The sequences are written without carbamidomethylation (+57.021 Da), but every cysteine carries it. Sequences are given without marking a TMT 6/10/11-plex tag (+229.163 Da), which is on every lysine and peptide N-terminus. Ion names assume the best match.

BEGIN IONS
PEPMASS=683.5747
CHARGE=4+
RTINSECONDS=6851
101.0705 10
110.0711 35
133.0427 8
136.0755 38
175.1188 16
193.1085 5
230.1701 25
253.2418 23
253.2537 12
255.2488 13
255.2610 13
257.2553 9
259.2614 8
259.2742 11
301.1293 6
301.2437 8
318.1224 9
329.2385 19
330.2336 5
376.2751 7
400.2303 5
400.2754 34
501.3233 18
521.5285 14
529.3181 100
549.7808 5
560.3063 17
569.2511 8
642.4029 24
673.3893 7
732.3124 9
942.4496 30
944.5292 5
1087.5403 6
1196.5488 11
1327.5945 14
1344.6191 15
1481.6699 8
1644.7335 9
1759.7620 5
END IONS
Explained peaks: 175.1188 is y1+; 569.2511 is y4+; 732.3124 is y5+; 942.4496 is y7+; 549.7808 is y8++; 1344.6191 is y10+; 1481.6699 is y11+; 1644.7335 is y12+; 1759.7620 is y13+; 329.2385 is b1+; 400.2754 is b2+; 529.3181 is b3+; 642.4029 is b4+; 1087.5403 is b8+; 318.1224 is y2-NH3+; 1196.5488 is y9-NH3+; 1327.5945 is y10-NH3+; 301.2437 is a1+; 501.3233 is a3+; 301.1293 is int YH; 101.0705 is immonium Q; 110.0711 is immonium H; 133.0427 is immonium C(cam); 136.0755 is immonium Y; 230.1701 is whole tag
Candidate peptides:
- VAELQSDDYHMDRPLYYACR	99%
Modified residues: only the fixed ones; Theoretical neutral mass: 2730.2733 Da; Intensity explained: 75%; Order not fixed by the main ion series: Q5-D7, M11-D12, P14-L15, Y17-C19

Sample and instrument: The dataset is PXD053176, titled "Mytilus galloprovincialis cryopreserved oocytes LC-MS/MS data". Organism: Mytilus galloprovincialis. Experimental condition: material: oocytes; multiplexed conditions: seawater control, DMSO 1.5 M, ethylene glycol 1.5 M, each cryoprotectant with flash freezing or monitored slow freezing; fraction: 3. Proteolysis was carried out with trypsin. The spectra were recorded on LTQ Orbitrap Elite.